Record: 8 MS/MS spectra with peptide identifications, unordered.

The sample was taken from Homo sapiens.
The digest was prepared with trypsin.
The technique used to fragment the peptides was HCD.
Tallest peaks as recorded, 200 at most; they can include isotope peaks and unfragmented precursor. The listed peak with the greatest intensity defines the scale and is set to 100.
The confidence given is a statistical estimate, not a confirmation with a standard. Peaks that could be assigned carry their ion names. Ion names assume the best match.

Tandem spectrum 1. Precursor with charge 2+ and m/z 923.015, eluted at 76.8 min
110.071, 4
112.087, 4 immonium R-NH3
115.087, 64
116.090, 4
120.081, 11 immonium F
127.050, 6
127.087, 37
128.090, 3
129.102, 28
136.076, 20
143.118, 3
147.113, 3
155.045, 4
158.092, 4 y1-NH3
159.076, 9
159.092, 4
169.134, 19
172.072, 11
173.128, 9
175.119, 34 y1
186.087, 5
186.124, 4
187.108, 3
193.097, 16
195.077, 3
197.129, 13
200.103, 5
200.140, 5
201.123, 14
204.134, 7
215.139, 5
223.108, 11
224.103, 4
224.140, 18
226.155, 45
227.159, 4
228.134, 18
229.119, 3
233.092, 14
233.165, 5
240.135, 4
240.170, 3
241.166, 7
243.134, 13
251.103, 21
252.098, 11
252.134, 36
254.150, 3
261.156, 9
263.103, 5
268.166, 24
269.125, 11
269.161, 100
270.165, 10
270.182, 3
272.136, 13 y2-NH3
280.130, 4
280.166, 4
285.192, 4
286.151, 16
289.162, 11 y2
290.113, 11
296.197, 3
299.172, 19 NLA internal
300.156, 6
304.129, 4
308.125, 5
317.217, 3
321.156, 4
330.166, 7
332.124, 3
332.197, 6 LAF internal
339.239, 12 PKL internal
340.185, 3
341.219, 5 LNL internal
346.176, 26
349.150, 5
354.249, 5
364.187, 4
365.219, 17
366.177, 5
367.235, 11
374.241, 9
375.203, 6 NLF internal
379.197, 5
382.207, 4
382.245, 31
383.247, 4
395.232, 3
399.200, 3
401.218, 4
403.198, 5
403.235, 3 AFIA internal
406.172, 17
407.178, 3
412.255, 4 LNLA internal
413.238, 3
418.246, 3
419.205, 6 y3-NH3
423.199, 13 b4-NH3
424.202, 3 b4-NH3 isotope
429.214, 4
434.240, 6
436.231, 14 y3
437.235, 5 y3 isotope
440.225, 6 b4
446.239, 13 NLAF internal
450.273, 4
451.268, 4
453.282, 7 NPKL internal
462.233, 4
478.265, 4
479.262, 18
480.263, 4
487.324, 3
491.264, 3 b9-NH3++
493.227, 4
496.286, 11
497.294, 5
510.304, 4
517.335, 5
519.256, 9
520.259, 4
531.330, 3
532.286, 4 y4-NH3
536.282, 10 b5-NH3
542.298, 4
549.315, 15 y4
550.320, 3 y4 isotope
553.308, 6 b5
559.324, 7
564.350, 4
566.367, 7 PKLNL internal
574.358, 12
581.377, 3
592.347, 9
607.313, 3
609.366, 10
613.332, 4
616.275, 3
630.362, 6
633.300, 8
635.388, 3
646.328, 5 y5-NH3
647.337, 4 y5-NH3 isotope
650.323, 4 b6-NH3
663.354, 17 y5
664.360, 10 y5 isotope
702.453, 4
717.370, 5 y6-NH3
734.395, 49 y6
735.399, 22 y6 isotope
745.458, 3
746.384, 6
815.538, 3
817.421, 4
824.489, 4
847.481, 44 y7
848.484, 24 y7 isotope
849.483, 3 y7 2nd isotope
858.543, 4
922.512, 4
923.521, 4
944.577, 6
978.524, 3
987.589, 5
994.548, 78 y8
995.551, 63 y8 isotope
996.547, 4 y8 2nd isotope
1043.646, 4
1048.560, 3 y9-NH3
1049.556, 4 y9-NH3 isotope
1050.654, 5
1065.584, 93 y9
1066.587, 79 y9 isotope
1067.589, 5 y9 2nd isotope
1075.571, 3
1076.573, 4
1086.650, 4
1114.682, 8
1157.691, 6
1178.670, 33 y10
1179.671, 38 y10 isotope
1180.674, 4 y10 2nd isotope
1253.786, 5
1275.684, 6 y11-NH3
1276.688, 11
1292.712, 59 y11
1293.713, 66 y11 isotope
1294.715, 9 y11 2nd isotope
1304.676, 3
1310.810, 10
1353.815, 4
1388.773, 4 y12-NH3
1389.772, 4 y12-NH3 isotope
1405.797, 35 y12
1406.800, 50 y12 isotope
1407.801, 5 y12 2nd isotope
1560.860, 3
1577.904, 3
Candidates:
1. (carb)-GNPKLNLAFIANLFNR (highly likely)
2. GNPK(carb)LNLAFIANLFNR (less likely)
The fragments leave the site open.
Modifications: carbamylation on the N-terminus | Theoretical neutral mass: 1844.0057 Da | Protein: Plastin-2 (LCP1, P13796) | Residues: 358-373 | Protein's organism: Homo sapiens | Measured neutral mass: 1844.015 Da | Residues the ladder does not order: G1-K4

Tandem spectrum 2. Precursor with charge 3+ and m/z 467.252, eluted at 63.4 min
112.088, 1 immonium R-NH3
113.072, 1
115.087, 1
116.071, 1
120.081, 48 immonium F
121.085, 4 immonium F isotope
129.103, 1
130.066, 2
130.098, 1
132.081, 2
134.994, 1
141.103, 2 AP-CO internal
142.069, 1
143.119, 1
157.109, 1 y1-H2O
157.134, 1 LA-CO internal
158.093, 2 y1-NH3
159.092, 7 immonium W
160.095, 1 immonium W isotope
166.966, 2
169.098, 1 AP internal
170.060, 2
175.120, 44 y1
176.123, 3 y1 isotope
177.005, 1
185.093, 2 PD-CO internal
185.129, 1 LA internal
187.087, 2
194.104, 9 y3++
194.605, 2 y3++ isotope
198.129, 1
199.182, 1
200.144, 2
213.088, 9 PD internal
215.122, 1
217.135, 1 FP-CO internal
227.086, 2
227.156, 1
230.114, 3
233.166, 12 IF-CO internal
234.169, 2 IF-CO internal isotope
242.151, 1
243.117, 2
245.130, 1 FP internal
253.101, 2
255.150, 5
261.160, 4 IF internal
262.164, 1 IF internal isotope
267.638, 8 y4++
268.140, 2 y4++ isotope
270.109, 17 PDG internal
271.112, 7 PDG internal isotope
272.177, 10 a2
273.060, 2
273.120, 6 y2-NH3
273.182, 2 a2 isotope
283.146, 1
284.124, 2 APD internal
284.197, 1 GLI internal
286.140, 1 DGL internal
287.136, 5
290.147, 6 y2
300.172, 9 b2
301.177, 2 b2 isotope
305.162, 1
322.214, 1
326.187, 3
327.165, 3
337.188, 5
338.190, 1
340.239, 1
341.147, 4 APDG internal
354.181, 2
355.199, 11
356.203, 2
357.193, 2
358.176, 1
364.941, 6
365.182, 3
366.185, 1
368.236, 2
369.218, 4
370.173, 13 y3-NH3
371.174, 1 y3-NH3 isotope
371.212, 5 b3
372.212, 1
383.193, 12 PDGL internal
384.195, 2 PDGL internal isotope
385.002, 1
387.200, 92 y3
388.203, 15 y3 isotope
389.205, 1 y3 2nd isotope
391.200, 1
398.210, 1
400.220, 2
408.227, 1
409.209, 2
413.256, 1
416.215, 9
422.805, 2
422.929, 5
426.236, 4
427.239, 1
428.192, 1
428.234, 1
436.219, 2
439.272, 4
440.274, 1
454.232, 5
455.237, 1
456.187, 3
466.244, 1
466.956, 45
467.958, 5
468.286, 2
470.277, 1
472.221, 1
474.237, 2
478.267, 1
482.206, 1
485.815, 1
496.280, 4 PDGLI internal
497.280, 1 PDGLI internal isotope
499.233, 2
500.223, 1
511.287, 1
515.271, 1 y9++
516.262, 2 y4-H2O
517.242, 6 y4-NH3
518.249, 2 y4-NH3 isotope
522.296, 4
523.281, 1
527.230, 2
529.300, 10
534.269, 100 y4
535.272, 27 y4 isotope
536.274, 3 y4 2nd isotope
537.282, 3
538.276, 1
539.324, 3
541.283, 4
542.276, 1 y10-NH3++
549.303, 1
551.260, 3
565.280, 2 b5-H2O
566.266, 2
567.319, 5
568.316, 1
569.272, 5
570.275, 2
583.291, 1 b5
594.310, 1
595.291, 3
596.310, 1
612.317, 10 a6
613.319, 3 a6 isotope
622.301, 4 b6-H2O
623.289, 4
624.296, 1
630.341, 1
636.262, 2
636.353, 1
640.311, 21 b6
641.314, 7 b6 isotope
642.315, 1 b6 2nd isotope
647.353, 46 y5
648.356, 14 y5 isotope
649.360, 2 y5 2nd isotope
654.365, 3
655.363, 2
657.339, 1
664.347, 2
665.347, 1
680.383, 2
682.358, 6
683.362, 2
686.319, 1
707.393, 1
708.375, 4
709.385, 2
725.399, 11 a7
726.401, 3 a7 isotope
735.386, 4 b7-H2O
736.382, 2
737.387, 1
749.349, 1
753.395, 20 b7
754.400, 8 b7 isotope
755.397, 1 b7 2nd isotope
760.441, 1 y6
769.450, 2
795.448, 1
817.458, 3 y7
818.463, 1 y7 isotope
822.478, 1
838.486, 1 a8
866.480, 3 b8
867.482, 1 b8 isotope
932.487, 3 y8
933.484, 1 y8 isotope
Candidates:
1. WLAPDGLIFPDR (almost certain)
Modifications: none | Theoretical neutral mass: 1398.7296 Da | Protein: Protein arginine N-methyltransferase 1 (PRMT1, Q99873) | Residues: 184-195 | Protein's organism: Homo sapiens | Measured neutral mass: 1398.734 Da | Residues the ladder does not order: W1-L2

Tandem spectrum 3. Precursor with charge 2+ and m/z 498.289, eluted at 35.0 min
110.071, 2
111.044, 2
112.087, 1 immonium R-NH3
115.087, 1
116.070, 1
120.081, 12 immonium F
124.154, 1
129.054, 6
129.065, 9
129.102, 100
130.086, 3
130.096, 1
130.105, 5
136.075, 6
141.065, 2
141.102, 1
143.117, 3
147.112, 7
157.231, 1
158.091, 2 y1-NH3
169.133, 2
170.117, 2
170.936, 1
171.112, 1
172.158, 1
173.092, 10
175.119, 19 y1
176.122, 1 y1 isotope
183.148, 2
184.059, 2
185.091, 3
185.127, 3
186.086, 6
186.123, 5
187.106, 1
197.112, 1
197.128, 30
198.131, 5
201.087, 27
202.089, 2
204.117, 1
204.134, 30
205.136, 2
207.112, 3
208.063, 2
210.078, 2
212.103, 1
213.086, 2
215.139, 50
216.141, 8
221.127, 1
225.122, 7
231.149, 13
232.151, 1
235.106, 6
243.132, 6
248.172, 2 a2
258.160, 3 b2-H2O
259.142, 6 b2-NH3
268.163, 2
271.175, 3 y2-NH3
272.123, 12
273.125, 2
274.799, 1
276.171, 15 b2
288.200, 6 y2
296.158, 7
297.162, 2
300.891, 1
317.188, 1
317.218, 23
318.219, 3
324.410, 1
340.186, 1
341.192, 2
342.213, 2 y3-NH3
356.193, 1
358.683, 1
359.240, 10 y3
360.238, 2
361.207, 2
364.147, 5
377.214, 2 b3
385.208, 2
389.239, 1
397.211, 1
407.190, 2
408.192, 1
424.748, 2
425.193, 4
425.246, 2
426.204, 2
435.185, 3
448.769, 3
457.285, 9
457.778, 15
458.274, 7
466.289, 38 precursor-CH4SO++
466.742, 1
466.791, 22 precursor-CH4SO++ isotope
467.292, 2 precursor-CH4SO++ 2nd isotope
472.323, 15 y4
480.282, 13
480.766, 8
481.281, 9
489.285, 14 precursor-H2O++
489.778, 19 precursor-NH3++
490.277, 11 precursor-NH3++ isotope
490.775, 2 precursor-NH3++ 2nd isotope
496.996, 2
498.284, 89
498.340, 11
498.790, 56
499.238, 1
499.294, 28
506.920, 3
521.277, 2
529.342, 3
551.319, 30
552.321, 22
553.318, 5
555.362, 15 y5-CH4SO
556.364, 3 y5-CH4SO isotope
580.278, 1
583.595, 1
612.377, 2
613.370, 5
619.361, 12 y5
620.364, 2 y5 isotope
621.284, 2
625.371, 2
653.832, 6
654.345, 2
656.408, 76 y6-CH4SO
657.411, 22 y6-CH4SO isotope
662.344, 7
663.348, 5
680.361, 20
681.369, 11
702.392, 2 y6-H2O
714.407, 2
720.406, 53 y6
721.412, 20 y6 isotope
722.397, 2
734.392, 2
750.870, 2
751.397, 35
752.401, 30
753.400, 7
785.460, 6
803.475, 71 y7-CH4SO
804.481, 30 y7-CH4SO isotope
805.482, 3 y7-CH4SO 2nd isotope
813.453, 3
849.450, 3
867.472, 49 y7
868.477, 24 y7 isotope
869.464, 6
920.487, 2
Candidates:
1. KFTM(ox)LALR (almost certain)
Modifications: oxidation on M4 | Theoretical neutral mass: 994.5634 Da | Protein: Cytochrome P450 2S1 (CYP2S1, Q96SQ9) | Residues: 129-136 | Protein's organism: Homo sapiens | Measured neutral mass: 994.563 Da | Residues the ladder does not order: none

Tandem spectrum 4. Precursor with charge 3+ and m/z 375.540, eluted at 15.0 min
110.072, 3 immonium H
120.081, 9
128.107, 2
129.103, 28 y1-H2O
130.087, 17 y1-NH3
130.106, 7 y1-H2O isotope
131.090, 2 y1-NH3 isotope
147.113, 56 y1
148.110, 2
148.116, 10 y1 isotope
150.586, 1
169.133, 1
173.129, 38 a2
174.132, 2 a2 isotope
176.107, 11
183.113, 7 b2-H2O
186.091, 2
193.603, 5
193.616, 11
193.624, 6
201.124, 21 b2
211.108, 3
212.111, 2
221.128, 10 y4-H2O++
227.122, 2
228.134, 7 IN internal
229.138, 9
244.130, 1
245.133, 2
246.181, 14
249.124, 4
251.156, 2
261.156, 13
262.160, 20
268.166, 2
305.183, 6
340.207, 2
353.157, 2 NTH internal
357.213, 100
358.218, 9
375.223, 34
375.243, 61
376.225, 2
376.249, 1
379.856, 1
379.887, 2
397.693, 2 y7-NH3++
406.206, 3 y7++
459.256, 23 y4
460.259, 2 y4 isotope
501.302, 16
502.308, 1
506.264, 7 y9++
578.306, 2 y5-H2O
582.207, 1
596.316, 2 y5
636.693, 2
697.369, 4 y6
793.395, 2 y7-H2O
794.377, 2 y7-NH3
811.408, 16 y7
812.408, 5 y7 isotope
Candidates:
1. LSINTHPSQK (highly likely)
Modifications: none | Theoretical neutral mass: 1123.5986 Da | Measured neutral mass: 1123.598 Da | Residues the ladder does not order: P7-Q9

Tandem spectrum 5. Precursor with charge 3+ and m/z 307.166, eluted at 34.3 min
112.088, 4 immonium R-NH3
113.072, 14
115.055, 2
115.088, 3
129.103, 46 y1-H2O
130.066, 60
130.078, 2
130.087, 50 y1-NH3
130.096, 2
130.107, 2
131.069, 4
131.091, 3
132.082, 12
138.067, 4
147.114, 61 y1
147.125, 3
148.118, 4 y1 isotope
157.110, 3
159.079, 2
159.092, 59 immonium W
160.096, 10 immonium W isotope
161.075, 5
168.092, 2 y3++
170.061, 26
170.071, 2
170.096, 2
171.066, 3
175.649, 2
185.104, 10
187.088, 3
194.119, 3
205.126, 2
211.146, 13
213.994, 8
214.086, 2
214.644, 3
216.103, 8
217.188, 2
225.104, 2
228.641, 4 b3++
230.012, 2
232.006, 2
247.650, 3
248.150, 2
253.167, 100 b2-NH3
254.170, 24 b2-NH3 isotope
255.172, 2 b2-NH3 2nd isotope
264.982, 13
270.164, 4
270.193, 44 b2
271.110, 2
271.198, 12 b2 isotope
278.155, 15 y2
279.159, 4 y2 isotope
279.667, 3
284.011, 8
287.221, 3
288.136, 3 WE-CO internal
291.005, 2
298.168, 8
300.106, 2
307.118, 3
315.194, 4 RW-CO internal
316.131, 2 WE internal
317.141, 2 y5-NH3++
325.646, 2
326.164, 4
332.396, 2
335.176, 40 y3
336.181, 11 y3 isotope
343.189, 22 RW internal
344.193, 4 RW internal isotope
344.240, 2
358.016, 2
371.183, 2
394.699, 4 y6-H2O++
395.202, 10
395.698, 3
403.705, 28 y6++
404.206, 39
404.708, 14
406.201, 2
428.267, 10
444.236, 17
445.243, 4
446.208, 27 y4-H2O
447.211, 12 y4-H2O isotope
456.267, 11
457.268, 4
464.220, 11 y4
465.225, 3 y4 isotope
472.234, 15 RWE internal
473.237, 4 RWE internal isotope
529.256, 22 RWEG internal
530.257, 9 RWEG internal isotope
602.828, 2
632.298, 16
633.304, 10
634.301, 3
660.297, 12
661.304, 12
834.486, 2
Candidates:
1. LRWEGMK (almost certain)
Modifications: none | Theoretical neutral mass: 918.4746 Da | Protein: Palmitoyltransferase ZDHHC7 (ZDHHC7, Q9NXF8) | Residues: 266-272 | Protein's organism: Homo sapiens | Measured neutral mass: 918.476 Da | Residues the ladder does not order: none

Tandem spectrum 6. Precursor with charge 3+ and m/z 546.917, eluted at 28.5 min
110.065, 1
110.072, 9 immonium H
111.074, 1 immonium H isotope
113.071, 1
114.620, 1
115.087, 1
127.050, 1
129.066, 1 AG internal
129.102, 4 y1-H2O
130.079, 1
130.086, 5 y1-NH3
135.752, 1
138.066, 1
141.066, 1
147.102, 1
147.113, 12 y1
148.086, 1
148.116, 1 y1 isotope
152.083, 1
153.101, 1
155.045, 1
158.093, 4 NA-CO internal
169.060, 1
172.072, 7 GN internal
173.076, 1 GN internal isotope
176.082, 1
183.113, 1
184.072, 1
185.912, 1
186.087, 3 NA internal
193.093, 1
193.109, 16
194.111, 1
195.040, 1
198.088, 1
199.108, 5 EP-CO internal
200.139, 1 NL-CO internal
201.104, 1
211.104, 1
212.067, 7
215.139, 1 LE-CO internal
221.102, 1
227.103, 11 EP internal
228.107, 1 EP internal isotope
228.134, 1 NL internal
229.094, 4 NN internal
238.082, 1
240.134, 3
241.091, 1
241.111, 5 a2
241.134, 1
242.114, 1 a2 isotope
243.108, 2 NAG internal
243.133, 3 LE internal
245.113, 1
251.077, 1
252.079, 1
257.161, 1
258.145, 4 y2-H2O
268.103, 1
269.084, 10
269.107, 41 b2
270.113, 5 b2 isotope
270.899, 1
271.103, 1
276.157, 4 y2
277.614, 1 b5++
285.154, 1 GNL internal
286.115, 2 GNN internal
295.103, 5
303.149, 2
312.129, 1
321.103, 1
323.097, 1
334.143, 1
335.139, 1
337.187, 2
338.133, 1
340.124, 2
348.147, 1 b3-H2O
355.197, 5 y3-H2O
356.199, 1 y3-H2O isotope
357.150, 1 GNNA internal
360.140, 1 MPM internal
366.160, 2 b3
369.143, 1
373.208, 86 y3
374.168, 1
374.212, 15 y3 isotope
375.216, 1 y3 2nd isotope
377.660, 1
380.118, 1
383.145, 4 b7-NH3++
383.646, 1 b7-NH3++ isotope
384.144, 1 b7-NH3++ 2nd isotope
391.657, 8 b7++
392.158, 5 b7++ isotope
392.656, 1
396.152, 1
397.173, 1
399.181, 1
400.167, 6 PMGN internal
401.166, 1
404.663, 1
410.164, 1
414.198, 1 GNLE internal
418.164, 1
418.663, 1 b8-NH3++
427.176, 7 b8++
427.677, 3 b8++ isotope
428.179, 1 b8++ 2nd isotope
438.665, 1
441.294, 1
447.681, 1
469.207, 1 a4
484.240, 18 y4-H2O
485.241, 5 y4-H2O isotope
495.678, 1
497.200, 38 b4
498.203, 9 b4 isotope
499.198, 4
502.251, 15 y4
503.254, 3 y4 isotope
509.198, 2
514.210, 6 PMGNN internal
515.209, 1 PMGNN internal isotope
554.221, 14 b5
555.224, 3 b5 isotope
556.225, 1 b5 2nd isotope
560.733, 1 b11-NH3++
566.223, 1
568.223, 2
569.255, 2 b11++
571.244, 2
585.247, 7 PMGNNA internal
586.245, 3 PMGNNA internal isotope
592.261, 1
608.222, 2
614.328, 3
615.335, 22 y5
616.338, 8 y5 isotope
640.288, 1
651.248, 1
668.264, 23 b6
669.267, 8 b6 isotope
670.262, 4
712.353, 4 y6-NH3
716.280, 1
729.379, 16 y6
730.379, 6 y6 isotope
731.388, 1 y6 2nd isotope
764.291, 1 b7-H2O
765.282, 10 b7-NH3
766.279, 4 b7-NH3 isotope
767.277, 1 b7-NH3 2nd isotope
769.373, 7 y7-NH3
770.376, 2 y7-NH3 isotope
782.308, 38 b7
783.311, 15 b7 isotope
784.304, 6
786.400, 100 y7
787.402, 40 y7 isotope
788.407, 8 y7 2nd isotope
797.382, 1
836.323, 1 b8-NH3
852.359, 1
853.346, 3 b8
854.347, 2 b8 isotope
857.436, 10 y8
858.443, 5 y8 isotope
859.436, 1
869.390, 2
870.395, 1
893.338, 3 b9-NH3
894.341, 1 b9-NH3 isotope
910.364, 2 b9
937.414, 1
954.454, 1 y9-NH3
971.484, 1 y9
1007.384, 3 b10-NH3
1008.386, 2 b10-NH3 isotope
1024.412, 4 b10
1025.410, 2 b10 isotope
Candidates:
1. HMPMGNNAGNLEPEK (almost certain)
Modifications: none | Theoretical neutral mass: 1637.7290 Da | Protein: Putative uncharacterized protein RPP38-DT (RPP38-DT, Q8N326) | Residues: 24-38 | Protein's organism: Homo sapiens | Measured neutral mass: 1637.729 Da | Residues the ladder does not order: H1-M2

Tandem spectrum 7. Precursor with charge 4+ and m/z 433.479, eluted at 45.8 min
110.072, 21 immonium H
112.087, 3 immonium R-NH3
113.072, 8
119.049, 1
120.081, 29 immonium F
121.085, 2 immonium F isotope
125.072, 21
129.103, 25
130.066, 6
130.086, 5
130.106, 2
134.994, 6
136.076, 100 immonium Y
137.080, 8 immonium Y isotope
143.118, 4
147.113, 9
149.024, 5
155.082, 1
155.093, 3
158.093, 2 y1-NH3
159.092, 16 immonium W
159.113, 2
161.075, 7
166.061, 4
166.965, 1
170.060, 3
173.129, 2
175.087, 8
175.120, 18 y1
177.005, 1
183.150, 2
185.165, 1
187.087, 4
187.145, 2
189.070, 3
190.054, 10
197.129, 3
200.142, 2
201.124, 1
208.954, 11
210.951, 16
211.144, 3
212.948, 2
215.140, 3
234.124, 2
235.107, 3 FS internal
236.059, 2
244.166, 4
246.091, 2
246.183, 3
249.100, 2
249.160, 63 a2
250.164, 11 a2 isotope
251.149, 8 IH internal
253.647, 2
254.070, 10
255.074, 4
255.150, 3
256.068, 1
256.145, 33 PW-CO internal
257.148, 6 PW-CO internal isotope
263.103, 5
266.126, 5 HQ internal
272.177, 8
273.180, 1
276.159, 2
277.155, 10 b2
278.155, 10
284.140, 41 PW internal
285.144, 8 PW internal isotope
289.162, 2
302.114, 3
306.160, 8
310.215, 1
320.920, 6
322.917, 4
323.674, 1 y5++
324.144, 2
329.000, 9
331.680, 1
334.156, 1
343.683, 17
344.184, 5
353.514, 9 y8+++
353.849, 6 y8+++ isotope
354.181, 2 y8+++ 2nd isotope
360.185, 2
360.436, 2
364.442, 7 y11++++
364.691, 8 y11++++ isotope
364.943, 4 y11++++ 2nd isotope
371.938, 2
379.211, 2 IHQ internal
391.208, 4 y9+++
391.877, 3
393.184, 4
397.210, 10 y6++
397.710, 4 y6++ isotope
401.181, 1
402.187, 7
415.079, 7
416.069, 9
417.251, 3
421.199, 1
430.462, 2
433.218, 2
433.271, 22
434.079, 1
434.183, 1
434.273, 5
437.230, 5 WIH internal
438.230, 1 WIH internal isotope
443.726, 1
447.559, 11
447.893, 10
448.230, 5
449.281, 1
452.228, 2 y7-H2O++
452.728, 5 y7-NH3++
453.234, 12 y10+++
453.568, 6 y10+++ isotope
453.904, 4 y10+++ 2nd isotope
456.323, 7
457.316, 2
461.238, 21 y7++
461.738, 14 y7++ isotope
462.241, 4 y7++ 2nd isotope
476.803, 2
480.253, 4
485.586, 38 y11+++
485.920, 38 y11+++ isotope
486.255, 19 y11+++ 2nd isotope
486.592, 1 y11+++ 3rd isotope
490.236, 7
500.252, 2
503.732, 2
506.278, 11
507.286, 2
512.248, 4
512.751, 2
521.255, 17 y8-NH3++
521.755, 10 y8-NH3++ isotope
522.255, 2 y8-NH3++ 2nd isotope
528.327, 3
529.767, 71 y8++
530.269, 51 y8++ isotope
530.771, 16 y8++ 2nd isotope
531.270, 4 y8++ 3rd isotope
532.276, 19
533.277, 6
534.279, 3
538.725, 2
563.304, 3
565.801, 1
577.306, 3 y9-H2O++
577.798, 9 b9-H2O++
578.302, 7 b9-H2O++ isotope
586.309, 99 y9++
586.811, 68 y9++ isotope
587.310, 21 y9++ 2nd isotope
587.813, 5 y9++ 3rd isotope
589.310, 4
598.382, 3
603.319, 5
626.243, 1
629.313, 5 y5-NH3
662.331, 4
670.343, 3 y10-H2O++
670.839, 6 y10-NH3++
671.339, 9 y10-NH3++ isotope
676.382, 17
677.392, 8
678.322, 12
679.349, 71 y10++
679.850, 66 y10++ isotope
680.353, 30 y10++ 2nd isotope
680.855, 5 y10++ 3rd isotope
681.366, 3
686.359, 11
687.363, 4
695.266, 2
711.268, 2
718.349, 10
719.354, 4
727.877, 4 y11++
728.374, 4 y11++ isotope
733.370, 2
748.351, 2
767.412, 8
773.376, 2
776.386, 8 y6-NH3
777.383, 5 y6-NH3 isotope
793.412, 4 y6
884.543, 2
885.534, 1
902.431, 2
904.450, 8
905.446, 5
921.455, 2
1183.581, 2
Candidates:
1. LYPWIHQFSNNRR (almost certain)
Modifications: none | Theoretical neutral mass: 1729.8801 Da | Protein: Carnosine N-methyltransferase (CARNMT1, Q8N4J0) | Residues: 253-265 | Protein's organism: Homo sapiens | Measured neutral mass: 1729.887 Da | Residues the ladder does not order: L1-Y2, S9-R12

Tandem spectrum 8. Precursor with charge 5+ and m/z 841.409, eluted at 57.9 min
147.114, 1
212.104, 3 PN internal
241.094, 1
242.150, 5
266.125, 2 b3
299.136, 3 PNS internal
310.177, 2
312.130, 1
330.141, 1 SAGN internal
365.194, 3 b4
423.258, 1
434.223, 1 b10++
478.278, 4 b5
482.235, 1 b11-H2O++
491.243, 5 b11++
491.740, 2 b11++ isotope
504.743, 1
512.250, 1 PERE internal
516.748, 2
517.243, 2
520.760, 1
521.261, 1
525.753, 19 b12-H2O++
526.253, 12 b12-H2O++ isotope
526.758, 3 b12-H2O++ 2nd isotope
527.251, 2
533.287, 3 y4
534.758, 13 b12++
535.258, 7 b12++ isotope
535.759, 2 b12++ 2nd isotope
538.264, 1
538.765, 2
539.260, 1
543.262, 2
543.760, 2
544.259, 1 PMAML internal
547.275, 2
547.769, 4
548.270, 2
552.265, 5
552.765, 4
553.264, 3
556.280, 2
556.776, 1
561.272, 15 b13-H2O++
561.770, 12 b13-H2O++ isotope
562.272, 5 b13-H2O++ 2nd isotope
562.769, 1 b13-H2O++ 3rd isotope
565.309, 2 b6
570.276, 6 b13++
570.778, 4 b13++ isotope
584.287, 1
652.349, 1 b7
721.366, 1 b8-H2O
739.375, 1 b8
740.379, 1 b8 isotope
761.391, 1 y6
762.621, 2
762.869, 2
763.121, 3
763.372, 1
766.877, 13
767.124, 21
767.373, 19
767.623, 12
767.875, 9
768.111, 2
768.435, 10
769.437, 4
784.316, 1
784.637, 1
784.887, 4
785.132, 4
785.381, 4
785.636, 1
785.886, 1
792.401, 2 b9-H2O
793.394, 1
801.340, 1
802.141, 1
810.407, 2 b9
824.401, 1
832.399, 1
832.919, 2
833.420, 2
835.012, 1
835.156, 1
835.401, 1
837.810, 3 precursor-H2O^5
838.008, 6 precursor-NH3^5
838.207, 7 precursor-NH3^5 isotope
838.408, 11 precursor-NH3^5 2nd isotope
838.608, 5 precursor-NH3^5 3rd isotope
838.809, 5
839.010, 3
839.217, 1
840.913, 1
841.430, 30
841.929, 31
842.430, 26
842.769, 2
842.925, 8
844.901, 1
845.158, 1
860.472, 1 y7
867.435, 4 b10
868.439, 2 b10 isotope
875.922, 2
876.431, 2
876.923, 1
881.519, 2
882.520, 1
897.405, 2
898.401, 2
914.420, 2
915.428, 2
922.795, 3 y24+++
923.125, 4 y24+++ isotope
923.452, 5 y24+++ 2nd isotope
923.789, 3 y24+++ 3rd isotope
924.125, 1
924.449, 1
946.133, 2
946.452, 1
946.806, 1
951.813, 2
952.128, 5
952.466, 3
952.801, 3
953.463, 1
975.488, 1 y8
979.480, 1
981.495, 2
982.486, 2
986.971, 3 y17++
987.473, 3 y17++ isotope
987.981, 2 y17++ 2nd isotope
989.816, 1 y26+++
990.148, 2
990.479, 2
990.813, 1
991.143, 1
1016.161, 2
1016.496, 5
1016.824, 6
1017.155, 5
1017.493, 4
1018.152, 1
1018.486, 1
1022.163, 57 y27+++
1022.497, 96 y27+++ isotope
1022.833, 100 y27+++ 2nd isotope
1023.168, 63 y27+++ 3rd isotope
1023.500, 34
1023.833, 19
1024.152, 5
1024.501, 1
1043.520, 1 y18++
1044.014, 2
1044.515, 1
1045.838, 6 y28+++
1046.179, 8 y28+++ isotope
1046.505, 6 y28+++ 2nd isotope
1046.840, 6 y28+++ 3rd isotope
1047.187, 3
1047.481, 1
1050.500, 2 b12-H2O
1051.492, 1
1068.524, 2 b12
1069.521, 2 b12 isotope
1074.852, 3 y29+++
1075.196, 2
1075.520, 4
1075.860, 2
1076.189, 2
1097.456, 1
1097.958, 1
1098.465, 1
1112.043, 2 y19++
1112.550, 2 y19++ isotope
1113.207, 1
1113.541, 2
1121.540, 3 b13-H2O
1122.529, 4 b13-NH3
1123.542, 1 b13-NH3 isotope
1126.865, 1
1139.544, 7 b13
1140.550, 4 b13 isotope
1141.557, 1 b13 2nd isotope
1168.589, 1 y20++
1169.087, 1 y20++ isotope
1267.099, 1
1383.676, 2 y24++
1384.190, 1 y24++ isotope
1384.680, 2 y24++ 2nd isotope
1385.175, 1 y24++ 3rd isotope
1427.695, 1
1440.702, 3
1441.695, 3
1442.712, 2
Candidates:
1. AGHVLSSSAGNSAPNSPMAMLHIGSNPERELDDVIDNIMR (highly likely)
Modifications: none | Theoretical neutral mass: 4201.9943 Da | Protein: Transcription factor EB (TFEB, P19484) | Residues: 127-166 | Protein's organism: Homo sapiens | Measured neutral mass: 4202.009 Da | Residues the ladder does not order: A1-H3, N15-S16, P17-M20, G24-D32, I35-D36, N37-R40